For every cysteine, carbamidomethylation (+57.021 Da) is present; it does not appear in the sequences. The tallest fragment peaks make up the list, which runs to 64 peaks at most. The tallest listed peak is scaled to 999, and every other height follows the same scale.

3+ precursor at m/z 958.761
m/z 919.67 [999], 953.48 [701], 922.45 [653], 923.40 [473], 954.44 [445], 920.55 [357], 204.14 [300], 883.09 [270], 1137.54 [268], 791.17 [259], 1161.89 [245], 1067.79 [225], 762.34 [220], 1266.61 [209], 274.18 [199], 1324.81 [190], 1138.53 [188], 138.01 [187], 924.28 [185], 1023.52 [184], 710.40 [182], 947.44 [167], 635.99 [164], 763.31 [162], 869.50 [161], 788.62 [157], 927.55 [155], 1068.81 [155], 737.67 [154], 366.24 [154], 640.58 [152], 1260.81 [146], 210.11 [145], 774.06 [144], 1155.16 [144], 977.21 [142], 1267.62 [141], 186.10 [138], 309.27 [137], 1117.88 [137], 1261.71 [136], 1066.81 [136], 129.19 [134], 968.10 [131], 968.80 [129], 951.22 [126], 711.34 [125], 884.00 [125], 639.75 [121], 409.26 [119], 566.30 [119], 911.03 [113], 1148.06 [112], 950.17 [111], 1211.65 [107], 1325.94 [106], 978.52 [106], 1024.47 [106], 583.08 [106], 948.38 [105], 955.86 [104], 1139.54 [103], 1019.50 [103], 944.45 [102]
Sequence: PPNPCPVGKTDDGCLENTPDTAEFSR (0.90)
Chemical formula: C119H184N34O45S2
Calculated mass: 2873.2596 Da
Bonds covered: 11 of 25
Protein match: Isoform 2 of Neuroendocrine protein 7B2 (SCG5, P05408-2)
Residues: 116-141
Organism: Homo sapiens
Observed mass: 2873.261 Da
Peptide ends: one end was not made by the enzyme
What each peak is:
m/z 919.67 [999] = unassigned, 953.48 [701] = unassigned, 922.45 [653] = y8, 923.40 [473] = y8 13C, 954.44 [445] = unassigned, 920.55 [357] = unassigned, 204.14 [300] = unassigned, 883.09 [270] = unassigned, 1137.54 [268] = y10, 791.17 [259] = unassigned, 1161.89 [245] = unassigned, 1067.79 [225] = unassigned, 762.34 [220] = b7, 1266.61 [209] = y11, 274.18 [199] = unassigned, 1324.81 [190] = unassigned, 1138.53 [188] = y10 13C, 138.01 [187] = unassigned, 924.28 [185] = unassigned, 1023.52 [184] = y9, 710.40 [182] = y6, 947.44 [167] = b9, 635.99 [164] = unassigned, 763.31 [162] = unassigned, 869.50 [161] = b16^2+, 788.62 [157] = unassigned, 927.55 [155] = unassigned, 1068.81 [155] = unassigned, 737.67 [154] = unassigned, 366.24 [154] = unassigned, 640.58 [152] = unassigned, 1260.81 [146] = unassigned, 210.11 [145] = unassigned, 774.06 [144] = unassigned, 1155.16 [144] = y21^2+, 977.21 [142] = b18^2+, 1267.62 [141] = y11 13C, 186.10 [138] = unassigned, 309.27 [137] = b3, 1117.88 [137] = unassigned, 1261.71 [136] = unassigned, 1066.81 [136] = unassigned, 129.19 [134] = unassigned, 968.10 [131] = b18-H2O^2+, 968.80 [129] = unassigned, 951.22 [126] = unassigned, 711.34 [125] = unassigned, 884.00 [125] = unassigned, 639.75 [121] = b12^2+, 409.26 [119] = y3, 566.30 [119] = b5, 911.03 [113] = unassigned, 1148.06 [112] = unassigned, 950.17 [111] = unassigned, 1211.65 [107] = unassigned, 1325.94 [106] = unassigned, 978.52 [106] = unassigned, 1024.47 [106] = y9 13C, 583.08 [106] = unassigned, 948.38 [105] = b9 13C, 955.86 [104] = unassigned, 1139.54 [103] = unassigned, 1019.50 [103] = y18-H2O^2+, 944.45 [102] = unassigned

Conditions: Derived from Homo sapiens. Recorded for this sample: material: cerebrospinal fluid. The proteins had been digested by trypsin. Fragmentation: HCD; instrument: Orbitrap Fusion Lumos. Fragment m/z values are accurate only to about 0.5.